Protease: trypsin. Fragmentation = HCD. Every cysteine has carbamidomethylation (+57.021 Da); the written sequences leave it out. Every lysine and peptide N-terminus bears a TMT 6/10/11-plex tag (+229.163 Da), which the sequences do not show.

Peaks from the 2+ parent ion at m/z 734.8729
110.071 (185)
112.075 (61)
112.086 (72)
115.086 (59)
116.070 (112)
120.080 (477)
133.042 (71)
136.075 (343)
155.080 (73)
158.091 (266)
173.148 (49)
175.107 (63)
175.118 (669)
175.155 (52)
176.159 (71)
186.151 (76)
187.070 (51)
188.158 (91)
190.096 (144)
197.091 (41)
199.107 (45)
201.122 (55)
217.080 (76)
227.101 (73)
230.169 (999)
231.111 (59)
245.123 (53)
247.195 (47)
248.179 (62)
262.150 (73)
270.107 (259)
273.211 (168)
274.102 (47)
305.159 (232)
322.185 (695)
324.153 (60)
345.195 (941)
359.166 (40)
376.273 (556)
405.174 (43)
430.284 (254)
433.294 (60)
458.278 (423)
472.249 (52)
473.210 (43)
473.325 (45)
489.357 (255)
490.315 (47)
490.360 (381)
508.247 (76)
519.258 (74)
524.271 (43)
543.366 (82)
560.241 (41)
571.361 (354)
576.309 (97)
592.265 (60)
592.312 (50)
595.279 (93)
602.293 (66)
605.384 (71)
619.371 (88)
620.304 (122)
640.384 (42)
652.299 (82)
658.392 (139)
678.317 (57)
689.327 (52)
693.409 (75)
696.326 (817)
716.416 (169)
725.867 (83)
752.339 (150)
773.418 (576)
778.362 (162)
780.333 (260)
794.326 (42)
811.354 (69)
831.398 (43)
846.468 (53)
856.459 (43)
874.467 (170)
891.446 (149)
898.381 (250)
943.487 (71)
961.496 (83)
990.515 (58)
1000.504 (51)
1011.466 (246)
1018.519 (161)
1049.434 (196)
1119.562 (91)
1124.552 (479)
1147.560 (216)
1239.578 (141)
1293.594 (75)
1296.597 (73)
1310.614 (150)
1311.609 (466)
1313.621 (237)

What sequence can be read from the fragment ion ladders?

Precursor m/z = 734.8729, charge = 2+, neutral mass = 1467.731 Da.

Series: y; read from: C-terminus; start: water plus a proton (19.018):
y1 175.118: +156.100 = R
y2 322.185: +147.067 = F
y? 508.247: +186.062 = possibly W, or A + D, or E + G
y? 595.279: +87.032 = S
y? 696.326: +101.047 = T
y? 811.354: +115.028 = D
y? 898.381: +87.027 = S
y? 1011.466: +113.085 = L/I
y? 1124.552: +113.086 = L/I
Remainder from the last y ion to MH+: 344.19 = D with the terminal +229.16

b ions, from the N-terminus, starting at a proton (1.007):
b1 345.195: +344.188 = D with the terminal +229.16
b2 458.278: +113.083 = L/I
b3 571.361: +113.083 = L/I
b4 658.392: +87.031 = S
b5 773.418: +115.026 = D
b6 874.467: +101.049 = T
b7 961.496: +87.029 = S
b8 1018.519: +57.023 = G
b9 1147.560: +129.041 = E
Subtracting water and the last b ion from MH+: 303.17 = possibly F + R

The matching peptide is DIISDTSGEFR; 1467.741 Da is its calculated mass. The masses do not tell L from I, so that choice is not read from the ladders.

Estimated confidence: firm
Matched peaks:
| m/z | ion |
|---|---|
| 112.09 | immonium R-NH3 |
| 120.08 | immonium F |
| 158.09 | y1-NH3+ |
| 175.12 | y1+ |
| 187.07 | int GE |
| 201.12 | int IS |
| 217.08 | int DT |
| 230.17 | whole tag |
| 274.10 | int SGE |
| 305.16 | y2-NH3+ |
| 322.19 | y2+ |
| 345.20 | b1+ |
| 430.28 | a2+ |
| 458.28 | b2+ |
| 508.25 | y4+ |
| 543.37 | a3+ |
| 571.36 | b3+ |
| 595.28 | y5+ |
| 640.38 | b4-H2O+ |
| 658.39 | b4+ |
| 678.32 | y6-H2O+ |
| 696.33 | y6+ |
| 725.87 | prec-H2O++ |
| 773.42 | b5+ |
| 794.33 | y7-NH3+ |
| 811.35 | y7+ |
| 846.47 | a6+ |
| 856.46 | b6-H2O+ |
| 874.47 | b6+ |
| 898.38 | y8+ |
| 943.49 | b7-H2O+ |
| 961.50 | b7+ |
| 1000.50 | b8-H2O+ |
| 1011.47 | y9+ |
| 1018.52 | b8+ |
| 1119.56 | a9+ |
| 1124.55 | y10+ |
| 1147.56 | b9+ |